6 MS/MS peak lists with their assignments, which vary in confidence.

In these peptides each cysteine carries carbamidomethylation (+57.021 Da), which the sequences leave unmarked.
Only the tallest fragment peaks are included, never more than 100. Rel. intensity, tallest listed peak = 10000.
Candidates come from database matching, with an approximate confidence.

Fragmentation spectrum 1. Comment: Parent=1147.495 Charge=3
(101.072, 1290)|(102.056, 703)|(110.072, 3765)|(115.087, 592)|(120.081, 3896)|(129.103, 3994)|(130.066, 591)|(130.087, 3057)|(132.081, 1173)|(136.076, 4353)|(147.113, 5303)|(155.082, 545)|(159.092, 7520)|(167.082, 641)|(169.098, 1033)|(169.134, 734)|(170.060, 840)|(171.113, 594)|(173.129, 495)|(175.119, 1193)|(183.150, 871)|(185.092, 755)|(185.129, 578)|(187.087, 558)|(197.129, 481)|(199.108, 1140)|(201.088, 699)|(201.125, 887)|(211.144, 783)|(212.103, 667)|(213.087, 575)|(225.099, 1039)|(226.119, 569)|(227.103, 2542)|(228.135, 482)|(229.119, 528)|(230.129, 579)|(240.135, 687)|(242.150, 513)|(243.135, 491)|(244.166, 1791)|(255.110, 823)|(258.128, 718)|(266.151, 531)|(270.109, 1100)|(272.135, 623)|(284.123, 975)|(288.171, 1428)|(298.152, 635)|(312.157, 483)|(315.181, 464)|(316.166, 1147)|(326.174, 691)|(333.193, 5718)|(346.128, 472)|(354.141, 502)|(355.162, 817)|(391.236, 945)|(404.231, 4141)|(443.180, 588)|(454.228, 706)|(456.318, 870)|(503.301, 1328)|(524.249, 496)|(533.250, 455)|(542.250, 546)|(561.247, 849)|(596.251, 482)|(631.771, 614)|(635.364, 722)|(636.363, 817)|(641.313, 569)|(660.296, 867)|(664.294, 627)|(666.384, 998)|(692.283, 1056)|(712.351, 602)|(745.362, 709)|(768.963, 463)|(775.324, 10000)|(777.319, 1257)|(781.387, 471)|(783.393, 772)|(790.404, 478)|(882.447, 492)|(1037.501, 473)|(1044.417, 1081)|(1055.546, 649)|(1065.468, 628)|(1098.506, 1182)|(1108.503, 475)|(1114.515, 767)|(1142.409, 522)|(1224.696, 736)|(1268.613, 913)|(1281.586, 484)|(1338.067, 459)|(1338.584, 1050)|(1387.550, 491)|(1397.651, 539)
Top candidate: DRTGMMT[Phospho]PGDFASLQESHEGLSTEDYVAWK as its M+2 isotope, probability 99%
Fragment matches: 101.07 is Q immonium | 102.06 is E immonium | 110.07 is H immonium | 120.08 is F immonium | 129.10 is y1-H2O | 130.09 is y1-NH3 | 136.08 is Y immonium | 147.11 is y1 | 155.08 is int PG | 159.09 is W immonium | 171.11 is int GL | 173.13 is int SL-CO | 201.13 is int SL | 225.10 is int SH | 242.15 is int LQ | 255.11 is b2-NH3 | 270.11 is int PGD | 272.14 is b2 | 315.18 is y2-H2O | 316.17 is y2-NH3 | 333.19 is y2 | 354.14 is int ESH | 404.23 is y3 | 503.30 is y4 | 533.25 is a5 | 561.25 is b5 | 596.25 is b11-H3PO4++ | 631.77 is b12-H3PO4++ | 664.29 is a6 | 692.28 is b6 | 775.32 is b7-H3PO4 | 781.39 is y6 | 1044.42 is b10-H3PO4 | 1065.47 is b20-H3PO4++ | 1098.51 is y9 | 1142.41 is b10 | 1268.61 is y11 | 1338.07 is b25-H3PO4++ | 1397.65 is y12

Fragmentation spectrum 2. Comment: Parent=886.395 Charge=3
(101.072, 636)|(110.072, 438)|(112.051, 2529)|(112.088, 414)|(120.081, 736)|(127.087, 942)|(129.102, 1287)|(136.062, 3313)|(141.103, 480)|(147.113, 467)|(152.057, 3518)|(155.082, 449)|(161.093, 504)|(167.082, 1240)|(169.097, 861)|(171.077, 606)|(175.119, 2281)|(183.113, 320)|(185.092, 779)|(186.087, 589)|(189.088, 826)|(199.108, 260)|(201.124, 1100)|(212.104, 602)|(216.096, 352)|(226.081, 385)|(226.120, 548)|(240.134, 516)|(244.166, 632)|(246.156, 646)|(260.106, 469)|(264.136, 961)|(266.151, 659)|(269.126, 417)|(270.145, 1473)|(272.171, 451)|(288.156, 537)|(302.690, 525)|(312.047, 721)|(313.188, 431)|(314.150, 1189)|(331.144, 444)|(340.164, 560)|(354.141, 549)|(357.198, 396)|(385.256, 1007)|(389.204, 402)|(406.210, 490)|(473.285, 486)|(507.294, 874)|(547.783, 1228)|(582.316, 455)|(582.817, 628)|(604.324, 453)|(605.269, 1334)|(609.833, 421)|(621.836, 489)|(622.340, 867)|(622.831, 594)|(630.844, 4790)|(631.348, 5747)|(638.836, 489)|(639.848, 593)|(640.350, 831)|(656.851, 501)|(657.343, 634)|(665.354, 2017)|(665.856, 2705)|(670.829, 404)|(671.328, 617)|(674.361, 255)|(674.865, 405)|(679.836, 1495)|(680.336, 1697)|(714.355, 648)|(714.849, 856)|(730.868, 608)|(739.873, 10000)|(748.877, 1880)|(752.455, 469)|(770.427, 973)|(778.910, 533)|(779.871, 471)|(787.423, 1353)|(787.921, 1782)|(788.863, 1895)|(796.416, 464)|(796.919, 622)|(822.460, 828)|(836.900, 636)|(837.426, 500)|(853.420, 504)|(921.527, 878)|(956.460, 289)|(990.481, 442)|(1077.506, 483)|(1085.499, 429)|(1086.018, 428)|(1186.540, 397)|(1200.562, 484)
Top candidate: TSVTPNQSQSVDDKDADLS[Phospho]DNLAR as its M+1 isotope, probability 55%; else anything else, probability 45%
Fragment matches: 101.07 is Q immonium | 112.09 is R-NH3 immonium | 161.09 is a2 | 171.08 is b2-H2O | 175.12 is y1 | 189.09 is b2 | 246.16 is y2 | 270.15 is b3-H2O | 288.16 is b3 | 389.20 is b4 | 473.29 is y4 | 770.43 is y7-H3PO4 | 1085.50 is y20-H3PO4++

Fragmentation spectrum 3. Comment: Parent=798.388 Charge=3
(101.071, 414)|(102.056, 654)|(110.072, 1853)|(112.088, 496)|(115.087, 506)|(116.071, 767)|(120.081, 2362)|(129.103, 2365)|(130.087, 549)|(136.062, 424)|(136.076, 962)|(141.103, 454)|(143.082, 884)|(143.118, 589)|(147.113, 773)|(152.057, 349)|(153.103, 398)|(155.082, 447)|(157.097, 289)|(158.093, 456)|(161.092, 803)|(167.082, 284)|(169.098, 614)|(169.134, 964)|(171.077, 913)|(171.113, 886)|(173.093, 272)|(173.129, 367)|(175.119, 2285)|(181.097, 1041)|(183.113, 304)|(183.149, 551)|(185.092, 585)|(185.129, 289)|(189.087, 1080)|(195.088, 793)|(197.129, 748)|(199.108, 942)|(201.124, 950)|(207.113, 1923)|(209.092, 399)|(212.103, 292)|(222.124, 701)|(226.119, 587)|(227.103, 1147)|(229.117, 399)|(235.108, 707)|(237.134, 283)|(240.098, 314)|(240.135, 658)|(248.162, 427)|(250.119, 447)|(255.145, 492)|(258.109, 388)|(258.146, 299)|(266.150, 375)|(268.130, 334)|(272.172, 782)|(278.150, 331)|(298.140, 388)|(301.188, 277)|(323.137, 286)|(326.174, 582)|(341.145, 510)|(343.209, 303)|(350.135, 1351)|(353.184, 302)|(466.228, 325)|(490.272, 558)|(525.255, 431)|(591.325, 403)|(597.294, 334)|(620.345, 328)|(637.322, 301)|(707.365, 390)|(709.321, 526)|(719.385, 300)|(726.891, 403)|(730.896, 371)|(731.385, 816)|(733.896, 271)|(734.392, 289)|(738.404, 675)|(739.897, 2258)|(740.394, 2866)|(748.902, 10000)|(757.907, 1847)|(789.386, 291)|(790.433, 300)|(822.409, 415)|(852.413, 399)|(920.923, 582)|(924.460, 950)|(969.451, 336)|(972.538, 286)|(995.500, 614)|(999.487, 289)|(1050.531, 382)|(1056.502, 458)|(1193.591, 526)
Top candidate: SFDISAKSPVS[Phospho]PTAGEFTFAPR as its M+1 isotope, probability 55%; else SFDISAKS[Phospho]PVSPTAGEFTFAPR as its M+1 isotope, probability 25%; else SFDIS[Phospho]AKSPVSPTAGEFTFAPR as its M+1 isotope, probability 10%
Positional isomers that this scan does not fully resolve.
Fragment matches (best match): 102.06 is E immonium | 112.09 is R-NH3 immonium | 120.08 is F immonium | 158.09 is y1-NH3 | 175.12 is y1 | 207.11 is a2 | 235.11 is b2 | 240.10 is int AGE-H2O | 255.15 is y2-NH3 | 258.11 is int AGE | 272.17 is y2 | 343.21 is y3 | 350.14 is b3 | 591.33 is y5 | 852.41 is b17-H3PO4++ | 924.46 is y8 | 995.50 is y9 | 1193.59 is y11

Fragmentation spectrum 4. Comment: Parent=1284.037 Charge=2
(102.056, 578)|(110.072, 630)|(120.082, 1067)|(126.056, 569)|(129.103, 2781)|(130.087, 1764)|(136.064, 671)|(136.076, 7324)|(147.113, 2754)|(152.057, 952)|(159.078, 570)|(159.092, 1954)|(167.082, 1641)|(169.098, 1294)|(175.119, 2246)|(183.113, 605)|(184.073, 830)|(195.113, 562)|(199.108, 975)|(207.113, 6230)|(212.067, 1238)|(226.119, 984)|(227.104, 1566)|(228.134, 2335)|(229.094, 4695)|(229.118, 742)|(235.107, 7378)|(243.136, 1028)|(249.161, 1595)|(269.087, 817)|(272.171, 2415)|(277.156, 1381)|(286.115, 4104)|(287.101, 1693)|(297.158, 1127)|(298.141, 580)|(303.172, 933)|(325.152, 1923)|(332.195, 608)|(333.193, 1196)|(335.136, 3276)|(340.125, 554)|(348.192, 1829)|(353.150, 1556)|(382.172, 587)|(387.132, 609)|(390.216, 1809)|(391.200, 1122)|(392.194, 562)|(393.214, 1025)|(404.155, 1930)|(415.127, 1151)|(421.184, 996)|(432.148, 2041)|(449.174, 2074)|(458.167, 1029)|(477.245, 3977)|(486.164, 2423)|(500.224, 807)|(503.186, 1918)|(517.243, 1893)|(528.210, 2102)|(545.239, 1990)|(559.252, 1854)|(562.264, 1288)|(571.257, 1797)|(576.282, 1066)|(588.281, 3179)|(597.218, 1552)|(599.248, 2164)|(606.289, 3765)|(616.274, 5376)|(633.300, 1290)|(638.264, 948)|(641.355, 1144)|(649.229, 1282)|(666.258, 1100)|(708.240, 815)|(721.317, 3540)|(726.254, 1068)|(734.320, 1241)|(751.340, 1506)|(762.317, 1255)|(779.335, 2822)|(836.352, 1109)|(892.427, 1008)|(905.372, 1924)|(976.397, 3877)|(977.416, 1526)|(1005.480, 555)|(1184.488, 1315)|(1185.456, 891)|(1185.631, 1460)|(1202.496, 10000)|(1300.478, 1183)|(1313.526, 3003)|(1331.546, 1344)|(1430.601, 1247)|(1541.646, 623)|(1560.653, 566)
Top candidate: AYINNGYIEVEPEAS[Phospho]DDESGWK as its M+1 isotope, probability 99%
Fragment matches: 102.06 is E immonium | 129.10 is y1-H2O | 130.09 is y1-NH3 | 136.08 is Y immonium | 147.11 is y1 | 159.09 is W immonium | 199.11 is int EP-CO | 207.11 is a2 | 227.10 is int EP | 228.13 is int IN | 229.09 is int NN | 229.12 is int EV | 235.11 is b2 | 243.14 is int IE | 249.16 is int YI-CO | 277.16 is int YI | 286.12 is int NNG | 298.14 is int PEA | 333.19 is y2 | 335.14 is int NGY | 348.19 is b3 | 390.22 is y3 | 391.20 is int YIN | 477.25 is y4 | 559.25 is b5-NH3 | 576.28 is b5 | 588.28 is y5-H2O | 606.29 is y5 | 616.27 is b6-NH3 | 633.30 is b6 | 721.32 is y6 | 779.34 is b7-NH3 | 836.35 is y7 | 892.43 is b8-NH3 | 905.37 is y8-H3PO4 | 976.40 is y9-H3PO4 | 1202.50 is y11-H3PO4 | 1300.48 is y11 | 1331.55 is y12-H3PO4 | 1430.60 is y13-H3PO4

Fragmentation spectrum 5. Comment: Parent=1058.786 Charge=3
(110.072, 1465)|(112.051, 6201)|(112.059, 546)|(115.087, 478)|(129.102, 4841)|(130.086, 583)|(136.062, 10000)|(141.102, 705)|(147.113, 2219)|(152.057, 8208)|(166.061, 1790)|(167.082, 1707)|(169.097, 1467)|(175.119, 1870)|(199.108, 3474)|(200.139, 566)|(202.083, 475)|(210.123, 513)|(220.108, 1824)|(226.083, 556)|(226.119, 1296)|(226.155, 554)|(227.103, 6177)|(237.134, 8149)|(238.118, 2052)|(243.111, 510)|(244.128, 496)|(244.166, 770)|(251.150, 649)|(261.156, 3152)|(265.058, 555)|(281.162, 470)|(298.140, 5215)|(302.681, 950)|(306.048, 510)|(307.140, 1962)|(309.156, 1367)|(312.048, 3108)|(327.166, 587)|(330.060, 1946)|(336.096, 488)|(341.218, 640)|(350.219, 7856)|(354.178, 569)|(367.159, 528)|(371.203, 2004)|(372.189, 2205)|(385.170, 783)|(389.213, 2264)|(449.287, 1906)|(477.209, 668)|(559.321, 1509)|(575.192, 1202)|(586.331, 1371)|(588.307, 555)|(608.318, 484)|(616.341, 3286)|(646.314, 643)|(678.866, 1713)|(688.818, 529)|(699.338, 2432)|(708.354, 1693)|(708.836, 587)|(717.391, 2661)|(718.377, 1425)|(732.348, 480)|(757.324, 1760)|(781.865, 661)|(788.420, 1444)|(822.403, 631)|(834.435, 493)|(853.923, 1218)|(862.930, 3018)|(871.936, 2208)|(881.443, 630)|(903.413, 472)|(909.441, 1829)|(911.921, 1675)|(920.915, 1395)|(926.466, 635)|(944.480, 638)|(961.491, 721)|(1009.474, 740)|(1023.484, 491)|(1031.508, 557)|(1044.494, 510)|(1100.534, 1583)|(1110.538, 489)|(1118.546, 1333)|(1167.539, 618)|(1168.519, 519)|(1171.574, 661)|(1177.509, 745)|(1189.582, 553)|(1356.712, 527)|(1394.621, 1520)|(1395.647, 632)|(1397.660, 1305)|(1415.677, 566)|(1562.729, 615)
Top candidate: VHLVGDSNSNSGSAS[Phospho]PAPEASSS[Phospho]SATGGIQNK as its M+1 isotope, probability 35%; else VHLVGDSNSNSGSAS[Phospho]PAPEASS[Phospho]SSATGGIQNK as its M+1 isotope, probability 20%; else VHLVGDSNSNSGSAS[Phospho]PAPEASSSS[Phospho]ATGGIQNK as its M+1 isotope, probability 20%; else VHLVGDSNSNSGS[Phospho]ASPAPEASSS[Phospho]SATGGIQNK as its M+1 isotope, probability 5%; else anything else, probability 20%
Positional isomers that this scan does not fully resolve.
Fragment matches (best match): 110.07 is H immonium | 129.10 is y1-H2O | 130.09 is y1-NH3 | 147.11 is y1 | 237.13 is b2 | 244.13 is y2-NH3 | 261.16 is y2 | 298.14 is int APE | 336.10 is int AS[Phospho]P | 350.22 is b3 | 371.20 is y3-H2O | 372.19 is y3-NH3 | 385.17 is int PEAS | 389.21 is y3 | 449.29 is b4 | 559.32 is y5 | 616.34 is y6 | 717.39 is y7 | 757.32 is y15++ | 781.87 is b17-H3PO4++ | 788.42 is y8 | 822.40 is b8 | 881.44 is a9 | 909.44 is b9 | 944.48 is y10-H3PO4 | 1023.48 is b10 | 1031.51 is y11-H3PO4 | 1118.55 is y12-H3PO4 | 1167.54 is b12 | 1189.58 is y13-H3PO4 | 1394.62 is b15-H3PO4 | 1415.68 is y15-H3PO4 | 1562.73 is b17-H3PO4

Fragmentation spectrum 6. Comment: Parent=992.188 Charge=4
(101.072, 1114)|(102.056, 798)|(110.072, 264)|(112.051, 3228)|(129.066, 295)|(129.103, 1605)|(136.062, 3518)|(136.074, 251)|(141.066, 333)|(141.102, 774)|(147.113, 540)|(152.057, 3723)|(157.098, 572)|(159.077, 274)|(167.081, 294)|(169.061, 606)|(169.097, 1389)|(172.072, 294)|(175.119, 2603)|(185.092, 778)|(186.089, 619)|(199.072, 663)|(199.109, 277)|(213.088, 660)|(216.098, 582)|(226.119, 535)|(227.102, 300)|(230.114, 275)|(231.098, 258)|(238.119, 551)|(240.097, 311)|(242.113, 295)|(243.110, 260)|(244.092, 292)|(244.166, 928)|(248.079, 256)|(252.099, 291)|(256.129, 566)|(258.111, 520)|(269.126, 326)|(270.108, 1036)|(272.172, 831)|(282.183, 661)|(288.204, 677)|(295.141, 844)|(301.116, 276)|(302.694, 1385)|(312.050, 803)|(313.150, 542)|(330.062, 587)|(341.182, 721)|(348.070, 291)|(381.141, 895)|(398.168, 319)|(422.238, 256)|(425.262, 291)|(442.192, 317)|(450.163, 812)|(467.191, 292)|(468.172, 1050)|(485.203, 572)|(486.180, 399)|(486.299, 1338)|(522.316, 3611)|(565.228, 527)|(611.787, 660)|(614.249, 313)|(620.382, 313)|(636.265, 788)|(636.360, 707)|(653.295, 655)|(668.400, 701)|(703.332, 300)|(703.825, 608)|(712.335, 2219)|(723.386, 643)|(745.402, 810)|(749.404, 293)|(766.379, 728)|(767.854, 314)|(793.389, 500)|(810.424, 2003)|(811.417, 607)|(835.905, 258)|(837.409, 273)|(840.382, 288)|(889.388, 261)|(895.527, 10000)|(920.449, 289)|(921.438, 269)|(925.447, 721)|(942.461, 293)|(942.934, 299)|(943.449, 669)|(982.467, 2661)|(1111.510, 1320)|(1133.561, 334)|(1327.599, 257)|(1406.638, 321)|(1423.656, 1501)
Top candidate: QGTES[Phospho]PALATSSTPDKPAS[Phospho]LAAGNEPSQEGDSSNPHIR as its M+1 isotope, probability 15%; else QGTESPALATSST[Phospho]PDKPAS[Phospho]LAAGNEPSQEGDSSNPHIR as its M+1 isotope, probability 15%; else QGTES[Phospho]PALATSST[Phospho]PDKPASLAAGNEPSQEGDSSNPHIR as its M+1 isotope, probability 10%; else QGTESPALATS[Phospho]STPDKPAS[Phospho]LAAGNEPSQEGDSSNPHIR as its M+1 isotope, probability 5%; else anything else, probability 55%
Positional isomers that this scan does not fully resolve.
Fragment matches (best match): 101.07 is a1 | 102.06 is E immonium | 110.07 is H immonium | 169.06 is b2-NH3 | 175.12 is y1 | 186.09 is b2 | 243.11 is int AGN | 269.13 is b3-H2O | 270.11 is b3-NH3 | 282.18 is int PAL | 288.20 is y2 | 295.14 is int PSQ-H2O | 301.12 is int GNE | 313.15 is int PSQ | 341.18 is int PDK | 398.17 is b4-H2O | 425.26 is y3 | 442.19 is int EPSQ | 485.20 is b5-H3PO4 | 522.32 is y4 | 636.36 is y5 | 653.30 is b7-H3PO4 | 703.33 is y13-H2O++ | 703.83 is y13-NH3++ | 712.34 is y13++ | 723.39 is y6 | 766.38 is b8-H3PO4 | 767.85 is y14-H2O++ | 793.39 is y7-NH3 | 810.42 is y7 | 837.41 is b9-H3PO4 | 889.39 is y17-NH3++ | 925.45 is y8 | 982.47 is y9 | 1111.51 is y10 | 1327.60 is y25++ | 1406.64 is y13-NH3 | 1423.66 is y13

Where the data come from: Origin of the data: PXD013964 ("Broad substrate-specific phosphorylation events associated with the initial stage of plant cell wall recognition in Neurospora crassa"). Species: Neurospora crassa. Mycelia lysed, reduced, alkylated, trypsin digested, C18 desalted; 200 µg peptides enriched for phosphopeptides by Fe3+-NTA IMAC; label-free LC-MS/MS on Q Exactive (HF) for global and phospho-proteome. Protein digestion was performed with trypsin.